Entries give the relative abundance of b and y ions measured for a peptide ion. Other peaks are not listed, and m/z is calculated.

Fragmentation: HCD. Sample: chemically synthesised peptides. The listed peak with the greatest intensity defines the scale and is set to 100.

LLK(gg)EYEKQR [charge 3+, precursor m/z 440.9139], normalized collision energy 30
175.119	13	y1
227.175	8	b2
280.661	2	y4 2+
303.178	11	y2
362.193	4	y5 2+
426.714	6	y6 2+
431.272	16	y3
469.313	2	b3
547.783	100	y7 2+
560.315	11	y4
604.325	78	y8 2+
723.378	27	y5
852.421	33	y6

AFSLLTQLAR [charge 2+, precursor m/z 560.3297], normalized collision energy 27
175.119	7	y1
219.113	38	b2
246.156	10	y2
306.145	25	b3
351.219	4	y6 2+
359.240	8	y3
407.761	1	y7 2+
419.229	9	b4
451.277	3	y8 2+
487.299	21	y4
524.811	3	y9 2+
532.313	5	b5
588.346	89	y5
633.361	2	b6
701.430	81	y6
814.515	27	y7
901.547	100	y8
1048.615	1	y9

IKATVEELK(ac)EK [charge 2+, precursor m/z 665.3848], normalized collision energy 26
147.113	7	y1
242.186	25	b2
276.155	4	y2
313.223	7	b3
414.271	2	b4
446.261	6	y3
513.340	6	b5
559.345	6	y4
608.843	49	y10 2+
642.382	3	b6
688.388	7	y5
771.425	1	b7
817.430	23	y6
884.509	1	b8
916.499	16	y7
1017.546	27	y8
1054.614	4	b9
1088.583	100	y9
1183.657	6	b10

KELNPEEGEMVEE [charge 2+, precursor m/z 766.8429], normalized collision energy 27
148.060	38	y1
277.103	47	y2
371.229	8	b3
376.171	15	y3
485.272	27	b4
507.212	3	y4
513.741	22	b9 2+
579.261	27	b10 2+
628.795	25	b11 2+
711.367	10	b6
840.410	22	b7
897.431	10	b8
1026.474	67	b9
1048.414	20	y9
1157.514	100	b10
1256.583	78	b11

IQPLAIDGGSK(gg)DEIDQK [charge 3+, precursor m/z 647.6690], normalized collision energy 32
147.113	16	y1
242.150	100	b2
275.171	42	y2
339.203	2	b3
390.198	39	y3
495.249	6	y7 2+
503.282	21	y4
523.324	2	b5
538.765	6	y8 2+
567.275	11	y9 2+
595.786	10	y10 2+
632.325	26	y5
653.299	21	y11 2+
709.842	13	y12 2+
745.360	34	y13 2+
747.352	35	y6
801.902	12	y14 2+
850.429	94	y15 2+
989.490	12	y7
1076.522	14	y8
1133.543	14	y9
1190.565	50	y10
1305.592	62	y11
1418.676	24	y12
1489.713	23	y13
1602.797	3	y14

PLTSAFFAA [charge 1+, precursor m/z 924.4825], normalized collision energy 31
211.144	58	b2
312.192	100	b3
399.224	22	b4
470.261	71	b5
617.329	59	b6
764.398	22	b7
835.435	17	b8

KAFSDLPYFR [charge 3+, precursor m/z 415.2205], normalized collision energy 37
175.119	42	y1
200.139	7	b2
291.655	18	y4 2+
322.187	33	y2
347.208	9	b3
434.240	5	b4
485.251	83	y3
549.267	46	b5
582.303	100	y4
662.351	4	b6
695.388	1	y5

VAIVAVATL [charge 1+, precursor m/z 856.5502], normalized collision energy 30
171.113	19	b2
233.150	9	y2
284.197	57	b3
304.187	5	y3
383.265	28	b4
454.302	100	b5
553.371	33	b6
624.408	10	b7

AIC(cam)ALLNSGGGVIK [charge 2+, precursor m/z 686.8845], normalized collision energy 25
147.113	18	y1
185.128	19	b2
260.197	13	y2
345.159	80	b3
359.265	2	y3
416.196	70	b4
416.287	4	y4
473.308	5	y5
529.280	59	b5
530.330	19	y6
594.824	83	y12 2+
617.362	29	y7
642.364	21	b6
651.366	4	y13 2+
731.405	92	y8
756.407	3	b7
843.439	4	b8
844.489	100	y9
957.573	50	y10
1028.610	44	y11
1113.572	3	b12
1188.641	30	y12
1226.656	2	b13

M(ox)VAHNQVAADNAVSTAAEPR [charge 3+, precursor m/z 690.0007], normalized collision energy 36
175.119	24	y1
272.172	49	y2
349.158	23	b6 2+
398.692	24	b7 2+
434.211	10	b8 2+
469.729	11	b9 2+
472.251	31	y4
543.289	25	y5
619.783	31	b12 2+
644.336	28	y6
697.309	27	b6
731.368	100	y7
796.377	35	b7
830.437	38	y8
867.414	31	b8
1053.478	9	b10

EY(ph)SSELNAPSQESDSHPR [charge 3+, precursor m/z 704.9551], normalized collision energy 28
175.119	1	y1
248.635	1	y4 2+
272.172	21	y2
349.664	2	y6 2+
373.080	8	b2
409.231	2	y3
460.112	4	b3
478.215	5	y8 2+
496.263	13	y4
521.731	7	y9 2+
570.257	100	y10 2+
605.776	32	y11 2+
611.290	7	y5
662.797	18	y12 2+
676.186	9	b5
698.322	20	y6
719.339	13	y13 2+
783.861	5	y14 2+
789.270	4	b6
827.364	26	y7
870.893	9	y16 2+
903.313	4	b7
955.423	9	y8
974.350	11	b8
1042.455	17	y9
1139.508	42	y10
1210.545	2	y11

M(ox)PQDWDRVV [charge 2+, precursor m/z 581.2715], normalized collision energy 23
118.086	18	y1
217.155	12	y2
245.095	36	b2
373.154	24	b3
373.256	26	y3
459.227	32	y7 2+
473.198	25	b7 2+
488.181	19	b4
488.283	31	y4
507.754	50	y8 2+
522.732	100	b8 2+
674.362	42	y5
789.389	73	y6
917.448	49	y7
1014.500	45	y8

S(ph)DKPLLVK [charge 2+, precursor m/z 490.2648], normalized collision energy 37
147.113	71	y1
246.181	37	y2
285.205	4	y5 2+
349.252	6	y6 2+
359.265	23	y3
472.349	10	y4
569.402	100	y5
621.264	2	b5
697.497	3	y6

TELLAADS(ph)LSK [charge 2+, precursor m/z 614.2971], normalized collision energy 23
147.113	4	y1
231.098	73	b2
234.145	3	y2
344.182	65	b3
347.229	1	y3
457.266	28	b4
499.252	16	y9 2+
514.227	3	y4
528.303	16	b5
563.773	2	y10 2+
599.340	4	b6
629.254	9	y5
700.291	44	y6
714.367	2	b7
771.328	100	y7
884.412	59	y8
997.497	68	y9